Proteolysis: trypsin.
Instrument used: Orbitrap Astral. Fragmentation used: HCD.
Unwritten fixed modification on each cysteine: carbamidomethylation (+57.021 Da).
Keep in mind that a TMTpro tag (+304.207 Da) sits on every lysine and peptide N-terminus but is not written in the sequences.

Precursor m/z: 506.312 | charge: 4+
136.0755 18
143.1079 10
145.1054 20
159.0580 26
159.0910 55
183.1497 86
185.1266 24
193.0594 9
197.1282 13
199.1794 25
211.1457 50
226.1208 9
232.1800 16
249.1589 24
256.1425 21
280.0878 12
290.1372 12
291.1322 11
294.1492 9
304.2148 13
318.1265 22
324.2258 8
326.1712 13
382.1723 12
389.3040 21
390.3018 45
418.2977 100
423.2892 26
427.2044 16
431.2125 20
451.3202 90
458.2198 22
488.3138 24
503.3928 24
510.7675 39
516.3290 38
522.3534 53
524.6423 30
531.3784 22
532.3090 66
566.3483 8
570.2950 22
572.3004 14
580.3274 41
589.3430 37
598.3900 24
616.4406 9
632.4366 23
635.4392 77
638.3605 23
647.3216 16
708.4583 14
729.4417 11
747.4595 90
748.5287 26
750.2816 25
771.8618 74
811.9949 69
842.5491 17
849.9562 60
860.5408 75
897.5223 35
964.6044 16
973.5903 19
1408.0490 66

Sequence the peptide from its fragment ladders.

Since the precursor at m/z 506.312 has charge 4+, its neutral mass is 2021.219 Da.

Reading from the C-terminal end, the y series starts at water plus a proton (19.018):
y1 451.3202: +432.3024 = K(+304.21)
y2 522.3534: +71.0332 = A
y3 635.4392: +113.0858 = L/I
y4 748.5287: +113.0895 = L/I
Step from the final y ion to the whole peptide (MH+): 1273.70 = residues left unassigned

b ions: N-terminus first, starting mass one proton (1.007):
b1 418.2977: +417.2904 = L/I with the terminal +304.21
b2 531.3784: +113.0807 = L/I
b3 632.4366: +101.0582 = T
b4 747.4595: +115.0229 = D
b5 860.5408: +113.0813 = L/I

Joining the ladders at b 860.5408 and y 748.5287: 414.16 = residues left unassigned

What the steps support is LLTDL[gap 414.16]LLAK; they leave the rest open. L is written for L/I.

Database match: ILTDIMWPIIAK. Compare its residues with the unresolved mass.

414.16 Da is MWP, whose residues add up to 414.173.
The peptide's calculated mass is 2021.224 Da.

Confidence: 99%
Assigned peaks:
418.2977,b1
747.4595,b4
451.3202,y1
635.4392,y3
860.5408,b5
159.0910,W immonium
522.3534,y2
390.3018,a1
516.3290,y6^2
748.5287,y4
423.2892,y5^2
503.3928,a2
632.4366,b3
531.3784,b2
431.2125,internal IMW
973.5903,b6-H2O
729.4417,b4-H2O
324.2258,internal PII